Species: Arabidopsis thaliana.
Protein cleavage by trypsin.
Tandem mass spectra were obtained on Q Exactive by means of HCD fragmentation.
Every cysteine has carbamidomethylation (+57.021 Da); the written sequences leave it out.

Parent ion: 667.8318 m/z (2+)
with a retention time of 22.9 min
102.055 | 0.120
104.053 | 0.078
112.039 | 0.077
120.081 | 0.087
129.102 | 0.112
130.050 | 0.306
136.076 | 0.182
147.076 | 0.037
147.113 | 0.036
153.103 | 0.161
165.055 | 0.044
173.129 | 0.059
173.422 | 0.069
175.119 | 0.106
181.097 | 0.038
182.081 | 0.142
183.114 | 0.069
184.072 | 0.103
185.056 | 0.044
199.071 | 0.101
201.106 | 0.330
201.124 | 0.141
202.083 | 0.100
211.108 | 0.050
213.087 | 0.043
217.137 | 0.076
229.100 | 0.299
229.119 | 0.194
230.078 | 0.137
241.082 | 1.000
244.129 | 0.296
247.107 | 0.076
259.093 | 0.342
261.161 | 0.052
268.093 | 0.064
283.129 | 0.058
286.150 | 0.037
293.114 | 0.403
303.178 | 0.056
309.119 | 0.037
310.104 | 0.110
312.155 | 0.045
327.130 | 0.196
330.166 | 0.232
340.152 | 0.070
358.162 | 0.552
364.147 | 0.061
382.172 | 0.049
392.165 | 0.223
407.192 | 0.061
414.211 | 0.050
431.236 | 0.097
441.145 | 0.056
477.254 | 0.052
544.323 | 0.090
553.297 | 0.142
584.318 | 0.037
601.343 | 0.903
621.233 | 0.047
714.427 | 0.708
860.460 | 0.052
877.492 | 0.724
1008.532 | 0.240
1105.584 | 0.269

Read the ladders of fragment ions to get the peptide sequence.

Precursor record: m/z 667.8318 | charge 2+ | neutral mass 1333.649 Da.

y ladder, starting at 19.018 for water plus a proton, read from the C-terminus:
y1 175.119: +156.101 = R
y2 303.178: +128.059 = Q
y3 431.236: +128.058 = Q
y4 544.323: +113.087 = L/I
y5 601.343: +57.020 = G
y6 714.427: +113.084 = L/I
y7 877.492: +163.065 = Y
y8 1008.532: +131.040 = M
y9 1105.584: +97.052 = P
Step from the final y ion to the whole peptide (MH+): 229.07 = a gap (could be D + N, in either order)

Series: b; read from: N-terminus; start: a proton (1.007):
b2 230.078: +229.071 = a gap (could be D + N, in either order)
b3 327.130: +97.052 = P
b5 621.233: +294.103 = a gap (could be F + M(+15.99), or M + Y, in either order)

What the steps support is [229.071 Da]PMYLGLQQR; they leave the rest open. I and L are not distinguished.

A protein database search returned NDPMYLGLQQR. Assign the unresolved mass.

- ND: calculated 229.070, observed 229.071
Calculated mass 1333.645 Da; observed 1333.649 Da.

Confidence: 99%
Fragment ions:
601.343,y5+
877.492,y7+
714.427,y6+
201.106,internal PM-CO
229.100,internal PM
1105.584,y9+
1008.532,y8+
392.165,internal PMY
327.130,b3+
136.076,immonium Y
553.297,y9++
230.078,b2+
310.104,b3-NH3+
175.119,y1+
202.083,a2+
431.236,y3+
544.323,y4+
104.053,immonium M
303.178,y2+
441.145,b4-NH3+
860.460,y7-NH3+
414.211,y3-NH3+
621.233,b5+
213.087,internal DP
309.119,b3-H2O+
584.318,y5-NH3+
286.150,y2-NH3+